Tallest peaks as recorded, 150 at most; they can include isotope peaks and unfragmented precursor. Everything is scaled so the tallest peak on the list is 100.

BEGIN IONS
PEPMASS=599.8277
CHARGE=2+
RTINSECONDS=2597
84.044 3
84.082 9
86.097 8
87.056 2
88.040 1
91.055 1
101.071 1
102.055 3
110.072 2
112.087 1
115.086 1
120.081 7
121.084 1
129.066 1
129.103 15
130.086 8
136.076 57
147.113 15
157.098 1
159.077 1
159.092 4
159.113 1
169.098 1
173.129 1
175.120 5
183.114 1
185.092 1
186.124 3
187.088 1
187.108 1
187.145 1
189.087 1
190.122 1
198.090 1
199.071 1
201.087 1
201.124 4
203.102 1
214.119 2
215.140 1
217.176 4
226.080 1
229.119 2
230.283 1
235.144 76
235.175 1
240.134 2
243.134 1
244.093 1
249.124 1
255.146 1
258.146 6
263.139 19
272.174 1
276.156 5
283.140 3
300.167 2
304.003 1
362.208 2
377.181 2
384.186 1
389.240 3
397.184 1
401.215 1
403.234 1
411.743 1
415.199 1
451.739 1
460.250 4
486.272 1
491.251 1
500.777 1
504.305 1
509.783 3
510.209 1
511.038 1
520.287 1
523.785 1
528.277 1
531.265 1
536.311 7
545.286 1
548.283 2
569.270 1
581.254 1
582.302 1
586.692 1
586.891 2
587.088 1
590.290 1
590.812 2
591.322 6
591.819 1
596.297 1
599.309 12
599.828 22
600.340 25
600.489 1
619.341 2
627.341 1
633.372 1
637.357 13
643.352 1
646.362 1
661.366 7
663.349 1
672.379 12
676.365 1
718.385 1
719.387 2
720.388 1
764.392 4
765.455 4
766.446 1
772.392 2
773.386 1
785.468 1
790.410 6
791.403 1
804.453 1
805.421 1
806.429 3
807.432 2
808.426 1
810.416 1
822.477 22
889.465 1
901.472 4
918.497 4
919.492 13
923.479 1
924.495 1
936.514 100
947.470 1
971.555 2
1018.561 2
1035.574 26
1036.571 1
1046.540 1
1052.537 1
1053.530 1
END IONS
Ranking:
1) YVNGKTFLEK, probability 99%
PTMs: none; Chemical formula: C56H87N13O16; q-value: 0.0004; Observed mass: 1197.641 Da; Order not fixed by the main ion series: none
What each peak is: 936.514 [y8]; 235.144 [a2]; 136.076 [Imm-Y]; 1035.574 [y9]; 599.828 [precursor^2+]; 822.477 [y7]; 263.139 [b2]; 147.113 [y1]; 129.103 [y1-H2O]; 919.492 [y8-NH3]; 637.357 [y5]; 84.082 [Imm-K-NH3]; 130.086 [y1-NH3]; 86.097 [Imm-L/I]; 120.081 [Imm-F]; 536.311 [y4]; 258.146 [y2-H2O]; 591.322 [precursor-NH3^2+]; 276.156 [y2]; 765.455 [y6]; 460.250 [y8-NH3^2+]; 918.497 [y8-H2O]; 389.240 [y3]; 102.055 [Imm-E]; 509.783 [y9-NH3^2+]; 186.124 [internal-GK]; 84.044 [Imm-E-H2O]; 377.181 [b3]; 619.341 [y5-H2O]; 300.167 [internal-NGK]; 87.056 [Imm-N]; 362.208 [internal-TFL]; 214.119 [internal-VN]; 1018.561 [y9-NH3]; 590.812 [precursor-H2O^2+]; 1052.537 [b9]; 401.215 [internal-NGKT]; 663.349 [b6]; 249.124 [internal-TF]; 491.251 [internal-TFLE]; 1036.571 [y9 M+1]; 810.416 [b7]; 411.743 [y7^2+]; 215.140 [internal-LE-CO]; 804.453 [y7-H2O]; 243.134 [internal-LE]; 403.234 [y7-NH3^2+]; 591.819 [precursor-NH3^2+ M+1]; 121.084 [Imm-F M+1]

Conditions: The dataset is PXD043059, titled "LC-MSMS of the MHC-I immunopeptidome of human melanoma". This sample is of Homo sapiens origin. The sample: extract: MHC class I immunoprecipitated peptides. No digest: the peptides were measured without adding a protease. Instrument | orbitrap.